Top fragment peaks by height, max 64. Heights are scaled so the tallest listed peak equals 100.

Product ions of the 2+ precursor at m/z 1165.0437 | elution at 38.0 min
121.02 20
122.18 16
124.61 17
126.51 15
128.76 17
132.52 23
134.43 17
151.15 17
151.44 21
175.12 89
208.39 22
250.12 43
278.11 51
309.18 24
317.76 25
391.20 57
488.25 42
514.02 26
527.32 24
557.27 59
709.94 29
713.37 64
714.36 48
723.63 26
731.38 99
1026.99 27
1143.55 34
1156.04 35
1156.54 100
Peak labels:
| m/z | ion |
|---|---|
| 175.12 | y1 |
| 250.12 | a2 |
| 278.11 | b2 |
| 391.20 | b3 |
| 488.25 | y4 |
| 713.37 | y6-H2O |
| 731.38 | y6 |
| 1156.04 | parent-H2O 2+ |
| 1156.54 | parent-NH3 2+ |
Peptide: NYIANNVMTYGEIDSRPTDR
Assignment confidence: 0.90
Mods: none | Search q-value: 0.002 | Order not shown by the fragments: N1-Y2, A4-D14, S15-R16, P17-D19

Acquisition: The sample was taken from Prevotella intermedia ATCC 25611 = DSM 20706. The sample: strain: ATCC 25611. Enzymatic digestion was performed using trypsin. The spectra were recorded on Orbitrap Fusion Lumos.